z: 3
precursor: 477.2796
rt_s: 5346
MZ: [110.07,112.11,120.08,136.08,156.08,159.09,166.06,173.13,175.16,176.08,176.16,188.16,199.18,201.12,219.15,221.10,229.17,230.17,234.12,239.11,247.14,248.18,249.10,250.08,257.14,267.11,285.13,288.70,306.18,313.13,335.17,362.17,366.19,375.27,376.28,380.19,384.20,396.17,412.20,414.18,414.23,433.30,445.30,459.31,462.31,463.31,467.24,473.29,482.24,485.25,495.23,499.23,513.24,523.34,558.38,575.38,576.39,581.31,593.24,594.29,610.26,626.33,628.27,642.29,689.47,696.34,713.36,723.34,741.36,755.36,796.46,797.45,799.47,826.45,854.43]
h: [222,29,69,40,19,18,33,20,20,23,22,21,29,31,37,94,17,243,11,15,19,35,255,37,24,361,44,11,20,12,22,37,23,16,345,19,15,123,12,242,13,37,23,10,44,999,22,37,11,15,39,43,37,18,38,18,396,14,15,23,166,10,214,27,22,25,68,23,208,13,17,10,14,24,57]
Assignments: y1 376.28 | y2 463.31 | y3 576.39 | y3²⁺ 288.70 | y4 689.47 | b2 267.11 | b3 414.18 | b4 513.24 | b5 628.27 | b6 741.36 | b7 854.43 | y2-H2O 445.30 | y3-H2O 558.38 | b2-H2O 249.10 | b3-H2O 396.17 | b5-H2O 610.26 | b6-H2O 723.34 | a2 239.11 | a6 713.36 | a7 826.45 | internal-LS-CO 173.13 | internal-LS 201.12 | internal-FV-CO 219.15 | internal-FV 247.14 | internal-HF-CO 257.14 | internal-HF 285.13 | internal-FVD 362.17 | internal-HFV 384.20 | internal-HFVD 499.23 | H immonium 110.07 | F immonium 120.08 | cleaved tag 230.17
Best match: EHFVDLLLSK[TMT6plex] (prob. 0.99)
Molecular formula: C64[13C]4H109N14[15N]O18; Intensity explained: 82%; Cleavages seen: 8 of 9; Observed mass: 1428.817 Da

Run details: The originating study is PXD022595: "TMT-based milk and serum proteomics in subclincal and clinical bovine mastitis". Species: Bos taurus. Conditions of this sample: material: serum. Peptides were produced with trypsin as the protease. Run on Q Exactive.